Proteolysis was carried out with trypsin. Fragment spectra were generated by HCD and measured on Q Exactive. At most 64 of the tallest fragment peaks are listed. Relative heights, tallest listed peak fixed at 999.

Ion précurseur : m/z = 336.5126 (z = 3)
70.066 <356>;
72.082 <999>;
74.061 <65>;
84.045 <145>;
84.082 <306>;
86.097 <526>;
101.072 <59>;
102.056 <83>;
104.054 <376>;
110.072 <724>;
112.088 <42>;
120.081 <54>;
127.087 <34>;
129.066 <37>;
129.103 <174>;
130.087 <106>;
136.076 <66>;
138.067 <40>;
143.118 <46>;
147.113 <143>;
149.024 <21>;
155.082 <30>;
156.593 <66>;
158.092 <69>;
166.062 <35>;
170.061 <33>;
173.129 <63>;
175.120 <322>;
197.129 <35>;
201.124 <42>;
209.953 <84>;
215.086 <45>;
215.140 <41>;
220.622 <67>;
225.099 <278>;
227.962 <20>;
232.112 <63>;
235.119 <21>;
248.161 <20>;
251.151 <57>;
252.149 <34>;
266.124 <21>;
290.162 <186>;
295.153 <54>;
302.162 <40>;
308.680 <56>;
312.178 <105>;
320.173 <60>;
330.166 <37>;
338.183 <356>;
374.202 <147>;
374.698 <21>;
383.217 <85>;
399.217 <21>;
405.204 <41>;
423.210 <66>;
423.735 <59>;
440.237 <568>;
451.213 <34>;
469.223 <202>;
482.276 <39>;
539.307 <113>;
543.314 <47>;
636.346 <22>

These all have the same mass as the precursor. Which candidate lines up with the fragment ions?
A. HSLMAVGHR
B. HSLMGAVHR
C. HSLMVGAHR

Option: C; peptide: HSLMVGAHR. How many b and y ions does each candidate match? 9 for A, 9 for B and 11 for C.

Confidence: 99%
Fragment ions:
- 72.08: V immonium
- 86.10: L/I immonium
- 101.07: GA-CO internal
- 104.05: M immonium
- 110.07: H immonium
- 112.09: R-NH3 immonium
- 129.07: GA internal
- 156.59: y_2^2
- 158.09: y_1-NH3
- 173.13: SL-CO internal
- 175.12: y_1
- 201.12: SL internal
- 220.62: y_4^2
- 225.10: b_2
- 235.12: b_4^2
- 266.12: GAH internal
- 295.15: y_2-NH3
- 312.18: y_2
- 320.17: b_3-H2O
- 338.18: b_3
- 383.22: y_3
- 423.21: y_4-NH3
- 440.24: y_4
- 451.21: b_4-H2O
- 469.22: b_4
- 539.31: y_5